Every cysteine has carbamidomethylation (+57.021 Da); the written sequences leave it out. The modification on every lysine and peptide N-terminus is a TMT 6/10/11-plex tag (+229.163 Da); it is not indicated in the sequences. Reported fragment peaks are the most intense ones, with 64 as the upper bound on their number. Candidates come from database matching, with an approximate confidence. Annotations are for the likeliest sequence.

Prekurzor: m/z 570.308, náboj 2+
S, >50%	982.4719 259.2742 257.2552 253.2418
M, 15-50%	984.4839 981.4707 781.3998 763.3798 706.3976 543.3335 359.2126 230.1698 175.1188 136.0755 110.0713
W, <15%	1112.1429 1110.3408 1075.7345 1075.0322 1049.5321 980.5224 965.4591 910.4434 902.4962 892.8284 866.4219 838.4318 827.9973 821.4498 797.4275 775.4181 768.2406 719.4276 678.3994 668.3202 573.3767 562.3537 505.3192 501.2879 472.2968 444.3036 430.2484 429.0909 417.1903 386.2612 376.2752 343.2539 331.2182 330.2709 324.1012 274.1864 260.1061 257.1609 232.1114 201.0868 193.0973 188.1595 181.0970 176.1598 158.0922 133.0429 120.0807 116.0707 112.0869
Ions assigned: 175.1188: y1, 274.1864: y2, 668.3202: y5, 781.3998: y6, 359.2126: b1, 472.2968: b2, 543.3335: b3, 706.3976: b4, 866.4219: b5, 158.0922: y1-17, 257.1609: y2-17, 417.1903: y3-17, 331.2182: a1, 444.3036: a2, 678.3994: a4, 838.4318: a5, 112.0869: imm R-17, 133.0429: imm C(cam), 136.0755: imm Y, 230.1698: whole tag
Best candidate: EIAYCVR (prob. 98%)
Intensity explained: 34%; Bond coverage: 6 of 6; Source protein: Uroporphyrinogen decarboxylase (MGAL_10B079803, A0A8B6GKB3); Residues: 240-246; Residues whose order the peaks leave open: none

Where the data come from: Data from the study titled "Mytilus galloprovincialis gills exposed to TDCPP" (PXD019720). The biological source of the sample is Mytilus galloprovincialis. Experimental condition: run type: fraction series; material: gills; mixed conditions: control, solvent control (acetone) and TDCPP 10 µg/L at 7 and 28 days; extract: high pH reversed-phase peptide fraction; fraction: fraction 3. The sample was digested using trypsin. The data come from LTQ Orbitrap Elite.